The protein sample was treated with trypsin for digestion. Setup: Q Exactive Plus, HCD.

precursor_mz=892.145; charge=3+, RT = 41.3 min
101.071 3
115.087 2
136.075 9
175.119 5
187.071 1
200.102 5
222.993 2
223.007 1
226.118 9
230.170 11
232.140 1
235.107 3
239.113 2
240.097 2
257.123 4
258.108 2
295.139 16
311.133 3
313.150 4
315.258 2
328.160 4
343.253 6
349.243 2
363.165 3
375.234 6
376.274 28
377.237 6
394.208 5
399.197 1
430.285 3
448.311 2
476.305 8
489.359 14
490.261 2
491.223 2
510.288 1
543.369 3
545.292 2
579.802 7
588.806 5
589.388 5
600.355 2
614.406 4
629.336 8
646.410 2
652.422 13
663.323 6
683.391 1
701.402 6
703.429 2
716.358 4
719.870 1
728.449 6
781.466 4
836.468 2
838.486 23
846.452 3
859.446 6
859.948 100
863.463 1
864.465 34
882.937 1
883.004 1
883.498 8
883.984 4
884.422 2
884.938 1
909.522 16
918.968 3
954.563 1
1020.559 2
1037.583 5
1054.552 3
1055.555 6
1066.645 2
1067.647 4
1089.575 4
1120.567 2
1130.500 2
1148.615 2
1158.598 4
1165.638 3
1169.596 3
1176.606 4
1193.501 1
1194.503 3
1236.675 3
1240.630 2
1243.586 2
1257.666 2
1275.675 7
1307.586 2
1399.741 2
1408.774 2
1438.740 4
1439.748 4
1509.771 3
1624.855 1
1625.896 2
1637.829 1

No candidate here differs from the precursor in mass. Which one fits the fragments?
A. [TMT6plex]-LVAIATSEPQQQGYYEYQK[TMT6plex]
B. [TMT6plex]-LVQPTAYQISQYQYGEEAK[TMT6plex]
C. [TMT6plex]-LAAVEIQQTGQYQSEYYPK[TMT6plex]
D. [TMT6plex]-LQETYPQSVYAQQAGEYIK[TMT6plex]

D. A count of matched b and y ions gives 2 for A, 3 for B, 2 for C and 20 for D.

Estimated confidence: firm
Annotated peaks: 376.274 (y1), 489.359 (y2), 652.422 (y3), 781.466 (y4), 838.486 (y5), 909.522 (y6), 1037.583 (y7), 1165.638 (y8), 1236.675 (y9), 1399.741 (y10), 343.253 (b1), 600.355 (b3), 701.402 (b4), 864.465 (b5), 1089.575 (b7), 1176.606 (b8), 1275.675 (b9), 1438.740 (b10), 1509.771 (b11), 1637.829 (b12), 1020.559 (y7-NH3), 510.288 (y7-H2O^2+), 1148.615 (y8-NH3), 683.391 (b4-H2O), 846.452 (b5-H2O), 1158.598 (b8-H2O), 1257.666 (b9-H2O), 315.258 (a1), 836.468 (a5), 240.097 (int AGE-H2O), 257.123 (int QAG), 258.108 (int AGE), 295.139 (int PQS-H2O), 313.150 (int PQS), 328.160 (int AQQ), 363.165 (int YAQ), 399.197 (int AQQA), 491.223 (int YAQQ), 101.071 (Q immonium), 136.075 (Y immonium), 230.170 (intact tag)
Looks chimeric with: [TMT6plex]-LSLANPQLPEDVTR [z=2] - 175.119 (y1), 375.234 (y3), 430.285 (b2), 490.261 (y4), 543.369 (b3), 614.406 (b4), 716.358 (y6), 728.449 (b5), 1054.552 (y9), 1066.645 (b8), 1439.748 (y13)